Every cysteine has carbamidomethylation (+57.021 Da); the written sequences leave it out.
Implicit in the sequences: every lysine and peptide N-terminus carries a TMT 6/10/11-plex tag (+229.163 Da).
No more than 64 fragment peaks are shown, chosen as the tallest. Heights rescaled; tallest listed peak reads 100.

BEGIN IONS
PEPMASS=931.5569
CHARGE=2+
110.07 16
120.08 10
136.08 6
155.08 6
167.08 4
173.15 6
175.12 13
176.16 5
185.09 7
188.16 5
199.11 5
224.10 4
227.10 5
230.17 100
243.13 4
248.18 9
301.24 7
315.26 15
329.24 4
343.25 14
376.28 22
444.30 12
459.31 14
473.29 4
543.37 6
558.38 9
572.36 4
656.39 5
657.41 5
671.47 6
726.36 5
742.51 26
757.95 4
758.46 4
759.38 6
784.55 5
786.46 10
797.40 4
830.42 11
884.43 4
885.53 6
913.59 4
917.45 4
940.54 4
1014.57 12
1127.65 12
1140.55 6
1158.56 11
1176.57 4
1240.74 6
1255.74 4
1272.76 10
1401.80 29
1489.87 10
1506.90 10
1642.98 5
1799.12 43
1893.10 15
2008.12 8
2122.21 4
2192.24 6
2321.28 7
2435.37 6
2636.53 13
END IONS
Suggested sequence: ITVNEVELLVM[Oxidation]K
How sure: 99%
Molecular formula: C78[13C]8H150N16[15N]2O24S; Calculated mass: 1861.1000 Da; Intensity explained: 45%; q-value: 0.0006; Source protein: 26S proteasome non-ATPase regulatory subunit 13 (PSMD13, Q9UNM6); Species: Homo sapiens; Observed mass: 1861.099 Da; Residues whose order the peaks leave open: V10-M11
Labelled peaks:
y1	376.28
b1	343.25
b2	444.30
b3	543.37
b4	657.41
b5	786.46
b6	885.53
b7	1014.57
b8	1127.65
b9	1240.74
y2-CH4SO	459.31
y3-CH4SO	558.38
y4-CH4SO	671.47
y5-CH4SO	784.55
y6-CH4SO	913.59
y9-CH4SO	1255.74
y10-NH3	1401.80
a1	315.26
a5	758.46
cleaved tag	230.17

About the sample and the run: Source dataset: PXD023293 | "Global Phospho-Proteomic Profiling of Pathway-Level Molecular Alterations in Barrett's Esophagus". This sample is of Homo sapiens origin. Proteins were proteolysed with trypsin. MS instrument: Q Exactive HF-X. Fragment m/z values are singly charged equivalents where a charge could be assigned, and as recorded otherwise.